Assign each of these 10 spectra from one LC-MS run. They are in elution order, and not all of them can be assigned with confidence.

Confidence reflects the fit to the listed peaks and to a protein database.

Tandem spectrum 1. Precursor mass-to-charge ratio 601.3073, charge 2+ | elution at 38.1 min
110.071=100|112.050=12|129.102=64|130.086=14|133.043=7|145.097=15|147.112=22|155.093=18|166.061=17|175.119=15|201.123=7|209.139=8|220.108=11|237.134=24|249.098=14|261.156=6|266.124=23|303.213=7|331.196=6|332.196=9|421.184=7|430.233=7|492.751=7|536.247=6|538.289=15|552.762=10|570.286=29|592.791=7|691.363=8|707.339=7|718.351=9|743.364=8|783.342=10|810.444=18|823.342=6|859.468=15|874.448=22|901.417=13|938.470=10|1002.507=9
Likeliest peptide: EVNPAATTDKR (confidence 0.80); alternatively DLEAQIEAANK (confidence 0.05)
Annotation under the best match:
175.119 y1
201.123 a2
303.213 y2
430.233 y8++
592.791 precursor-NH3++
691.363 y6
859.468 y8

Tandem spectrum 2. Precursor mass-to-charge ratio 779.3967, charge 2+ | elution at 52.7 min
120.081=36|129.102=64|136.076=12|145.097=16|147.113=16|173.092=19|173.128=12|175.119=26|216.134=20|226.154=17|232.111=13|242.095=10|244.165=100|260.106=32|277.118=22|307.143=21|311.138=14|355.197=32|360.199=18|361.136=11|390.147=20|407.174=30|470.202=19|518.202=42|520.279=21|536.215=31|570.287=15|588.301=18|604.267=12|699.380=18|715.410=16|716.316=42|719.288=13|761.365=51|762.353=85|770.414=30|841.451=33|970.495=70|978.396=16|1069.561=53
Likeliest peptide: GTDSKVEAAAEVQPR (confidence 0.99)
Matched intensity: 24%
Annotation:
175.119 y1
361.136 b4
570.287 b6-H2O
588.301 b6
699.380 y6
770.414 y7
841.451 y8
970.495 y9
1069.561 y10

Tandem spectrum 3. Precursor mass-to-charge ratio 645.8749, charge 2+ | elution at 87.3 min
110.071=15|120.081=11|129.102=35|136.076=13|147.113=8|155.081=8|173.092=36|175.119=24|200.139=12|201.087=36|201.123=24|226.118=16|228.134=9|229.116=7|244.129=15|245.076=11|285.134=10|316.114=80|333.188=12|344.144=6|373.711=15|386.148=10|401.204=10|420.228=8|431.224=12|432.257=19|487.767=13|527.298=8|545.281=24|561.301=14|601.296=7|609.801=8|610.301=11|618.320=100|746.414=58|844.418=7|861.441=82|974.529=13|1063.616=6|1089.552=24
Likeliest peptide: NLAYVDNILKK (confidence 0.90)
Matched intensity: 12%
Annotation:
129.102 y1-H2O
136.076 Imm-Y
147.113 y1
200.139 a2
228.134 b2
561.301 b5
1063.616 y9

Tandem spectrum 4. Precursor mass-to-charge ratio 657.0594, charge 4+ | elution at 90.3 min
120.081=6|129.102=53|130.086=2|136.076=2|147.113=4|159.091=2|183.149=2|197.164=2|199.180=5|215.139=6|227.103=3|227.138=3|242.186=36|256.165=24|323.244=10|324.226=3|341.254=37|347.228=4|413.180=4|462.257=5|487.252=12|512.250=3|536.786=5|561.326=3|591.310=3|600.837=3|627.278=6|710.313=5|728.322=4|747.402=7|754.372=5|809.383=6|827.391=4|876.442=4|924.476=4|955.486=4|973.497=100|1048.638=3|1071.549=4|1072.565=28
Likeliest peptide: LLQAETERLEGWC(cam)C(cam)QMDKETK (confidence 0.60)
Annotation:
129.102 y1-H2O
130.086 y1-NH3
147.113 y1
159.091 Imm-W
199.180 a2
462.257 b8-H2O++
924.476 b8-NH3
Probable co-eluting peptide: LKVPEWVDTVK [z=2] - b2 242.186, b3 341.254, y3 347.228, y5 561.326, y6 747.402, y7 876.442, y8 973.497, y9 1072.565

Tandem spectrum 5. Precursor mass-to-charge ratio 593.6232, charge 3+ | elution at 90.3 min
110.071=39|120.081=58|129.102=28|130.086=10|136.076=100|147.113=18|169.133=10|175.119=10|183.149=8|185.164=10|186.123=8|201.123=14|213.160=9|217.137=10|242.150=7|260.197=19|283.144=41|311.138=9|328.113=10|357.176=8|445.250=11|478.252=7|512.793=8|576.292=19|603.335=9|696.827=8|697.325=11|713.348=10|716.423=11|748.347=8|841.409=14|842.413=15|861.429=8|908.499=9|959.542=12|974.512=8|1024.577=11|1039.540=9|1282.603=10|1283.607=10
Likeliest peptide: QNGDDPLMTYRFPPK (confidence 0.60)
Annotation:
120.081 Imm-F
129.102 y1-H2O
130.086 y1-NH3
136.076 Imm-Y
147.113 y1
328.113 internal DDP
908.499 y7
1039.540 y8
Probable co-eluting peptide: YFLQATHVQPDDIGAHMNVGR [z=4] - y1 175.119, b2 311.138, y4 445.250, y5 576.292, y6 713.348, y8 841.409, b7 861.429

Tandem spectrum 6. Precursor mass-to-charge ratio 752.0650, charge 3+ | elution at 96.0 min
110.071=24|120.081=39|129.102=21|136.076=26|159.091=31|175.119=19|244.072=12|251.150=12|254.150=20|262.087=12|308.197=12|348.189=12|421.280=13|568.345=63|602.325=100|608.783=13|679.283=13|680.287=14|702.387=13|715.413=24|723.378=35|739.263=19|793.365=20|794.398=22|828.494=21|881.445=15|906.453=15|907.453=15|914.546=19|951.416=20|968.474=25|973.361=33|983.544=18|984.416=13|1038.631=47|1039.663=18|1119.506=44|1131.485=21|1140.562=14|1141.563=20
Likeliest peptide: SPSDPTHASAPAPPLLIPAASTR (confidence 0.90)
Matched intensity: 42%
Annotation:
110.071 Imm-H
175.119 y1
308.197 internal PPL
421.280 internal PPLL
568.345 y11++
602.325 y6
608.783 b13++
715.413 y7
828.494 y8
951.416 b10
1038.631 y10
1119.506 b12

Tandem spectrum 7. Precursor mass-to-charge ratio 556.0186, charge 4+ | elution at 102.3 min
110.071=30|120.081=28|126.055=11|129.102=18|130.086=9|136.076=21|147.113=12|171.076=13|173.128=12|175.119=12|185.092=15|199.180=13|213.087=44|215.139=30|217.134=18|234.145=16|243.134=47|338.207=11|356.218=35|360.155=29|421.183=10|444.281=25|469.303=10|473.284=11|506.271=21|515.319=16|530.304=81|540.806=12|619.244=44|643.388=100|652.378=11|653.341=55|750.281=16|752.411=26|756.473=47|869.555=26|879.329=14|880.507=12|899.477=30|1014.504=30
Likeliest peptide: ESPAHDMEPFSIDLHAPLSK (confidence 0.90)
Matched intensity: 26%
Annotation:
110.071 Imm-H
120.081 Imm-F
129.102 y1-H2O
130.086 y1-NH3
147.113 y1
234.145 y2
421.183 internal PAHD
444.281 y4
515.319 y5
540.806 y10++
619.244 b6-H2O
652.378 y6
750.281 b7-H2O
879.329 b8-H2O
Probable co-eluting peptide: ELLIIGGVAAR [z=2] - y1 175.119, b2 243.134, b3 356.218, b4 469.303, y5 473.284, y6 530.304, y7 643.388, y8 756.473, y9 869.555

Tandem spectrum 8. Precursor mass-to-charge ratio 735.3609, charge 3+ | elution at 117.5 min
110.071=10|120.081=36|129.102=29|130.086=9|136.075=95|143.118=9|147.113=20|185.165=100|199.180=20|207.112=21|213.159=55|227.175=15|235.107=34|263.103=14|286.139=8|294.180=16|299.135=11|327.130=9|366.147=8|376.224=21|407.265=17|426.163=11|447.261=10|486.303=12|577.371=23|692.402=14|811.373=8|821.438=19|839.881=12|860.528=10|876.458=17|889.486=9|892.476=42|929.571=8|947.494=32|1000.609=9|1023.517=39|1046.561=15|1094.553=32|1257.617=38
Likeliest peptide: LLALDPMMEQEMEEIRQK (confidence 0.60)
Annotation:
129.102 y1-H2O
130.086 y1-NH3
147.113 y1
199.180 a2
227.175 b2
839.881 y13++
Probable co-eluting peptide: VIYAMAEDGLLFK [z=2] - b2 213.159, y2 294.180, b3 376.224, y3 407.265, b4 447.261, y5 577.371, y6 692.402, y7 821.438, y8 892.476, y9 1023.517, y10 1094.553, y11 1257.617

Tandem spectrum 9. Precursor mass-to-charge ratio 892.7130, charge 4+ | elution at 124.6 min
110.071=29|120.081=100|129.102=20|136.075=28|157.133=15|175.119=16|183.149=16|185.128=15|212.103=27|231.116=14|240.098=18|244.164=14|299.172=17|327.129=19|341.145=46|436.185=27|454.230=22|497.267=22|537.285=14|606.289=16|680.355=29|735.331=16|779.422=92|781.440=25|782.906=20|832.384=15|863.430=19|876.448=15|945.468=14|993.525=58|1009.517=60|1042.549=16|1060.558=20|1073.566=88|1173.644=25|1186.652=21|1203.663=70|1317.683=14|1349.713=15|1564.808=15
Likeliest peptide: IANLMHVPPSLFTEPNEISQYLPIKEAVC(cam)EK (confidence 0.99)
Matched intensity: 71%
Annotation:
110.071 Imm-H
120.081 Imm-F
129.102 y1-H2O
136.075 Imm-Y
157.133 a2
185.128 b2
212.103 internal PN
299.172 b3
341.145 internal EPN
436.185 y3
454.230 internal PNEI
537.285 y9++
606.289 y5
680.355 b6
735.331 y6
779.422 b7
782.906 y13++
863.430 y7
1009.517 y17++
1042.549 b10-H2O
1060.558 b10
1073.566 y9
1173.644 b11
1186.652 y10
1349.713 y11
1564.808 y13

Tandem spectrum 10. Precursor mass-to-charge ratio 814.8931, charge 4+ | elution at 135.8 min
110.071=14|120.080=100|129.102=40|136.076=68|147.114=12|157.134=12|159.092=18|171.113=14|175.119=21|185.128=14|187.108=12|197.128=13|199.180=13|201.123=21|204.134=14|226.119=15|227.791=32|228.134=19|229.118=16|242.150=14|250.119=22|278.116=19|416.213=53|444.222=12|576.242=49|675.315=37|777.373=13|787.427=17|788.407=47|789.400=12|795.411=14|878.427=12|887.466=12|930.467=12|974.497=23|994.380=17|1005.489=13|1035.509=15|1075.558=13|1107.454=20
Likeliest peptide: NYDGDVQSDILAQGFGSLGLMTSVLVC(cam)PDGK (confidence 0.90)
Matched intensity: 72%
Annotation:
120.080 Imm-F
129.102 y1-H2O
136.076 Imm-Y
147.114 y1
157.134 internal LA-CO
171.113 internal LG
185.128 internal LA
187.108 y2-NH3
201.123 internal SL
204.134 y2
228.134 internal VQ
229.118 internal DI
250.119 a2
278.116 b2
416.213 y4
576.242 y5
675.315 y6
788.407 y7
887.466 y8
974.497 y9
994.380 b9
1075.558 y10
1107.454 b10

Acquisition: The analysed material came from Mus musculus. Digestion: trypsin. The peptide ions were fragmented by HCD; the mass spectrometer was Orbitrap Exploris 480.